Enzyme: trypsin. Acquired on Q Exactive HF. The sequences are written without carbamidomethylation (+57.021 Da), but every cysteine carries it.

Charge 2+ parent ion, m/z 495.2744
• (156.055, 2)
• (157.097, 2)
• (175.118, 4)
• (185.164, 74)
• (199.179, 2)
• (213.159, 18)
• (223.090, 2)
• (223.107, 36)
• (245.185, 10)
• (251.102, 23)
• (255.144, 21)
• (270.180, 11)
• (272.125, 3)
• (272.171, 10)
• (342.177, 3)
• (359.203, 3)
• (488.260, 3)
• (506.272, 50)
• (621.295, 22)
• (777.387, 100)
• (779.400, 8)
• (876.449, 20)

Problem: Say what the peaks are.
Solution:
- 157.10: int(VG)
- 175.12: y1
- 185.16: a2
- 213.16: b2
- 255.14: y2-17
- 270.18: b3
- 272.13: int(GVD)
- 272.17: y2
- 342.18: y3-17
- 359.20: y3
- 488.26: y4-18
- 506.27: y4
- 621.30: y5
- 777.39: y7
- 876.45: y8

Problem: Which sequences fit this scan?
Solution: {"IVGVDFSPR": 0.99}

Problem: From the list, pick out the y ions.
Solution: y1, y2, y3, y4, y5, y7 and y8.

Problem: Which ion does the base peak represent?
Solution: The peak at m/z 777.387 is assigned to y7, which represents the last 7 residues (GVDFSPR), charge 1+.

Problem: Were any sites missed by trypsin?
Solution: None present.